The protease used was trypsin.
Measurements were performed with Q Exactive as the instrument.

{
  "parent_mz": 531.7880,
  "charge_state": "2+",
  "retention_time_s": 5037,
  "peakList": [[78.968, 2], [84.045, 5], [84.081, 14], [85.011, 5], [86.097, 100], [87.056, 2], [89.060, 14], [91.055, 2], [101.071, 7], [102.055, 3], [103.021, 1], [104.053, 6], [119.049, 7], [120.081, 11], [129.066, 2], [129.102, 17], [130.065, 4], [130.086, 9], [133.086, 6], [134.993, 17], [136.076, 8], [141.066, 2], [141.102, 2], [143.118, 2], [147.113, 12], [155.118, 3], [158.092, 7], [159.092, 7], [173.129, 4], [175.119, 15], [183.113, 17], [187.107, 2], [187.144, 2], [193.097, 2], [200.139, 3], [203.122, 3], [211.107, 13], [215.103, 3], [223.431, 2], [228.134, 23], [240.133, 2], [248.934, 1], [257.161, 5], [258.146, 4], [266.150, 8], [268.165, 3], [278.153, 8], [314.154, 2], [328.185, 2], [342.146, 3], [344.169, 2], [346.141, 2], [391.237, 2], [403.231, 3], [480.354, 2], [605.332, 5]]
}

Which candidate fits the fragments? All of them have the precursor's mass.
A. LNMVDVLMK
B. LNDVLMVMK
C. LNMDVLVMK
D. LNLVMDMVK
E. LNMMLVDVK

Candidate A: LNMVDVLMK. Matched ions (b and y): 5 for A, 3 for B, 3 for C, 2 for D and 2 for E.

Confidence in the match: high
Ion assignments: imm K-NH3 at 84.081 | imm L/I at 86.097 | imm N at 87.056 | imm M at 104.053 | y1-H2O at 129.102 | y1-NH3 at 130.086 | y1 at 147.113 | internal VD-CO at 187.107 | a2 at 200.139 | b2-NH3 at 211.107 | internal VD at 215.103 | b2 at 228.134 | y2 at 278.153 | internal DVL at 328.185 | b3-NH3 at 342.146 | internal MVD at 346.141 | y3 at 391.237 | y5 at 605.332